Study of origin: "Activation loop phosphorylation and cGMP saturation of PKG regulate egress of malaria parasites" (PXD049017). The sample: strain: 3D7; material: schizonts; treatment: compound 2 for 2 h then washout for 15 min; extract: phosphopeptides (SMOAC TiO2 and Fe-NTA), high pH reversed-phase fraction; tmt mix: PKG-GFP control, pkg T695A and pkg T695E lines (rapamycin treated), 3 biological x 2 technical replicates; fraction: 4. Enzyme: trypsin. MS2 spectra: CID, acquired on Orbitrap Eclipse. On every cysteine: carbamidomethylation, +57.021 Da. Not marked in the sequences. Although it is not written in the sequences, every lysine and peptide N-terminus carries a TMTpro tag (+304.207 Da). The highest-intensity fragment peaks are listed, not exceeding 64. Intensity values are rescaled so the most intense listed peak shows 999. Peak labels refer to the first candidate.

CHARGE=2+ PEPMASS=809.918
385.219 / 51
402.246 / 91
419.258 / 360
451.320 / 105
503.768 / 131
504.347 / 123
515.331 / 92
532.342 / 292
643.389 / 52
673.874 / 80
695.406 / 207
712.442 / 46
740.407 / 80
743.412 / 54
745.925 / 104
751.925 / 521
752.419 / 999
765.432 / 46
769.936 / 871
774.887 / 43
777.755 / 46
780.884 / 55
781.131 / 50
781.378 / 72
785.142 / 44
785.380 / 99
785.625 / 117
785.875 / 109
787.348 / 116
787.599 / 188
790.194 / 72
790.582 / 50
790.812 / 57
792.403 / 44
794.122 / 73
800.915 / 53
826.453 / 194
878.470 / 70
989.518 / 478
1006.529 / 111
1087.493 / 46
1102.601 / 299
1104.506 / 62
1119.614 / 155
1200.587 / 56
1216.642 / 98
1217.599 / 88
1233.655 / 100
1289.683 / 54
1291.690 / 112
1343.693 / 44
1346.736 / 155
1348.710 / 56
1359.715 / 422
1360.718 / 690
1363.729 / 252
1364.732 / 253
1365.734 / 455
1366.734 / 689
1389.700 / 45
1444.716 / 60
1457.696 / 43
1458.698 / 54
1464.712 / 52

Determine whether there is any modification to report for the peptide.
Yes (phosphorylation on S4).

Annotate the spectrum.
402.246 -> y3; 515.331 -> y4; 643.389 -> y5; 1087.493 -> y8; 1200.587 -> y9; 419.258 -> b1; 532.342 -> b2; 695.406 -> b3; 1104.506 -> b6; 1217.599 -> b7; 1444.716 -> b9; 385.219 -> y3-NH3; 740.407 -> y6-NH3; 826.453 -> y7-H3PO4; 989.518 -> y8-H3PO4; 1102.601 -> y9-H3PO4; 878.470 -> b5-H3PO4; 1006.529 -> b6-H3PO4; 1119.614 -> b7-H3PO4; 1233.655 -> b8-H3PO4; 1346.736 -> b9-H3PO4; 504.347 -> a2; 800.915 -> precursor-H2O++

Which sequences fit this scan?
NIYS(ph)NQINIR
Chance of being right: 99%
Lower-ranked matches: n/a

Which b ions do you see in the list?
b1, b2, b3, b6, b7 and b9.

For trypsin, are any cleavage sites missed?
No missed cleavages.